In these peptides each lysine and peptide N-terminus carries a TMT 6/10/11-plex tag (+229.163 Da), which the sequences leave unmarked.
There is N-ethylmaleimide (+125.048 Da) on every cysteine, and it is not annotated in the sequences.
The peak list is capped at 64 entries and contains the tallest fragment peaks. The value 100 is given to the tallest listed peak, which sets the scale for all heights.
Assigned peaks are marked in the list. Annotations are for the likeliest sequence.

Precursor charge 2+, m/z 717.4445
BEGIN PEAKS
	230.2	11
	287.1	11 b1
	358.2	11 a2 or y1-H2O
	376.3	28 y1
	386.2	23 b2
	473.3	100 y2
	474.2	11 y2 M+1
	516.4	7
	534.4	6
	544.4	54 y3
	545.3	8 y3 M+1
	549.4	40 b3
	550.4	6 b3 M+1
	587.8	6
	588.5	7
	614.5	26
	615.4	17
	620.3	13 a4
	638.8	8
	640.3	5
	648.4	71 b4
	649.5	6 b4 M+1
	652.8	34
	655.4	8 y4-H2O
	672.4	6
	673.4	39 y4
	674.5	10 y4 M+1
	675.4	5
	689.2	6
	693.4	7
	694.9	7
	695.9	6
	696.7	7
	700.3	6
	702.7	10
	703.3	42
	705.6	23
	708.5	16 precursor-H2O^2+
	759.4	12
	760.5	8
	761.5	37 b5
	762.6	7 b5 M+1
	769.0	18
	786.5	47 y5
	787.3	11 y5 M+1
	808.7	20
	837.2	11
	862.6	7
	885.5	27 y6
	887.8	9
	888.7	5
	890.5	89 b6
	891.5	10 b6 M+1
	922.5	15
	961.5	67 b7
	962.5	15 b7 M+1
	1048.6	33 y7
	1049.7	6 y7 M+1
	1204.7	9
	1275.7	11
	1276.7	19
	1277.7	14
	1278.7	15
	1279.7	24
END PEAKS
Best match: GVYVIEAPK
Conf.: 0.99
Modified residues: only the fixed ones
Error: +3.4 ppm
Source protein: E3 ubiquitin-protein ligase RNF213 (Rnf213, E9Q555)
Taxon: Mus musculus
Observed mass: 1432.874 Da

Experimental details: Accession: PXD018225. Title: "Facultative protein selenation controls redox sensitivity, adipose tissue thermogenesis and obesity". The sample derives from Mus musculus. Digestion enzyme: trypsin. Instrument used: LTQ Orbitrap Velos. Fragmentation used: CID. MS2 resolution: low (0.5 m/z tolerance).